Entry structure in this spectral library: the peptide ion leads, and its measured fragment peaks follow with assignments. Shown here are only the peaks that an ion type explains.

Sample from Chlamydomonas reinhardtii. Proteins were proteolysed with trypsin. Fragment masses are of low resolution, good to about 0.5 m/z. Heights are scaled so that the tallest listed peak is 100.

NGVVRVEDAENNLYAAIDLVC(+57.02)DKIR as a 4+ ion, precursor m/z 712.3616
* 637.5  13 = y(11)++
* 691.5  2 = y(5)
* 719.0  6 = y(12)++
* 775.6  11 = y(13)++
* 826.6  9 = y(21)+++
* 832.6  8 = y(14)++
* 859.8  100 = y(22)+++
* 889.7  12 = y(15)++
* 892.8  18 = y(23)+++
* 915.1  5 = b(17)++
* 1047.2  2 = y(18)++
Certainty: high